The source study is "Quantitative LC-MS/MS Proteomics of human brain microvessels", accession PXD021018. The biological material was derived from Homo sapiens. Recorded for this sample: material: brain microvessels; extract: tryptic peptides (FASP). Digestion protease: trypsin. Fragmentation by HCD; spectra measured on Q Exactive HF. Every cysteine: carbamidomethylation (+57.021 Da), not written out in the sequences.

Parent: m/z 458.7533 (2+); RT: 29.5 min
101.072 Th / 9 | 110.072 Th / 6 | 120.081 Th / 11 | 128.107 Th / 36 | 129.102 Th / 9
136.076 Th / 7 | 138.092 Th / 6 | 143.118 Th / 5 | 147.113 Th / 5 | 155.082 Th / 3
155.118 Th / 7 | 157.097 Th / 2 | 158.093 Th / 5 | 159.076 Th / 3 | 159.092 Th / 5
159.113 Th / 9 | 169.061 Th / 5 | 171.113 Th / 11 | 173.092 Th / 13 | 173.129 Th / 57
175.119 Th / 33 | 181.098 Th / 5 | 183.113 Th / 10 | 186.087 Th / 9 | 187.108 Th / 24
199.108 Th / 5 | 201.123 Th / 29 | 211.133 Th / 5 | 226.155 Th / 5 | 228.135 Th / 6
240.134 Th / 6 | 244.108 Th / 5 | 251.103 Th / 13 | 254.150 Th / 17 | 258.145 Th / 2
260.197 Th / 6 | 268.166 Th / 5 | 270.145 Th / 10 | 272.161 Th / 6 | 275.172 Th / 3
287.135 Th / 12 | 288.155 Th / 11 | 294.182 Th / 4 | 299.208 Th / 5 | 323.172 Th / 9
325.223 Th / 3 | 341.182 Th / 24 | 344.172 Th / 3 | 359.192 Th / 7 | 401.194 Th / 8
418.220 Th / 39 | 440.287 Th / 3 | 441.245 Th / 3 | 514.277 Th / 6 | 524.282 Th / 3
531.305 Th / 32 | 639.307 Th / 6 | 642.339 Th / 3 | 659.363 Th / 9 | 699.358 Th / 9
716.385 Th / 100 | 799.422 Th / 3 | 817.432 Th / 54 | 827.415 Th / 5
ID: VTGQIGWR
Chance of being right: 99%
Other possibilities: none
Mods: none
Elemental formula: C41H65N13O11
Monoisotopic mass: 915.4926 Da
Explained intensity: 60%
Backbone bonds with an ion: 6 of 7
Order taken from the database: G6-W7
Assigned peaks:
mz,ion
716.39,y6
173.13,a2
817.43,y7
418.22,y3
175.12,y1
531.31,y4
201.12,b2
287.14,TGQ internal
171.11,IG internal
183.11,b2-H2O
699.36,y6-NH3
186.09,GQ internal
101.07,imm. Q
659.36,y5
401.19,y3-NH3
240.13,b3-H2O
514.28,y4-NH3
244.11,GW internal
158.09,y1-NH3
159.09,imm. W
143.12,IG-CO internal
159.08,TG internal
344.17,y2-NH3
642.34,y5-NH3
799.42,y7-H2O
258.15,b3